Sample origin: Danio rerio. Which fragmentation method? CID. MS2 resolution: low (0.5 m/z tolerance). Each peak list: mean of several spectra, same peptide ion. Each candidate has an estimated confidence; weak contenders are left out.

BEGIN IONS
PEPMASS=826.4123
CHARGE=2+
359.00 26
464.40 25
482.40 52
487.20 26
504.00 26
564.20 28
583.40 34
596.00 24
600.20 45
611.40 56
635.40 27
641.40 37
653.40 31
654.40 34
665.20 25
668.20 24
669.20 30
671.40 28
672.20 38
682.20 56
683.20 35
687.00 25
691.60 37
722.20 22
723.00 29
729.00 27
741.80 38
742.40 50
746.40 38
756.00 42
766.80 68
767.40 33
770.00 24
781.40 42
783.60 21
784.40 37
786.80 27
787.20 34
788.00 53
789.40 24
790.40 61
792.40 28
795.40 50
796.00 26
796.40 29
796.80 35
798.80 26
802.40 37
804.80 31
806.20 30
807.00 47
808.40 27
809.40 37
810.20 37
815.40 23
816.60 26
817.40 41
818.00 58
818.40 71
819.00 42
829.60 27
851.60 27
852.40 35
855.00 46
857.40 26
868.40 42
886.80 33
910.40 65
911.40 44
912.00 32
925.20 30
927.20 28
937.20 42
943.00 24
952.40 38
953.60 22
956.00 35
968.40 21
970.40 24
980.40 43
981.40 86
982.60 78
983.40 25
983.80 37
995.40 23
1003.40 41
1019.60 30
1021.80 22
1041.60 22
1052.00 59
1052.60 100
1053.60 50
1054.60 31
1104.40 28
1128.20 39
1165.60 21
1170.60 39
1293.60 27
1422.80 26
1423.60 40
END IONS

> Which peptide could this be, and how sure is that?
* TQEQLAADLAEYTAK (99%)

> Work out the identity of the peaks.
359.00 is b3, 482.40 is y4, 487.20 is b4, 600.20 is b5, 611.40 is y5, 653.40 is b6-H2O, 665.20 is y6-NH3, 671.40 is b6, 682.20 is y6, 742.40 is b7, 795.40 is y7, 817.40 is precursor-H2O(2+), 857.40 is b8, 910.40 is y8, 911.40 is y8 13C, 970.40 is b9, 981.40 is y9, 1041.60 is b10, 1052.60 is y10, 1053.60 is y10 13C, 1165.60 is y11, 1170.60 is b11, 1293.60 is y12, 1422.80 is y13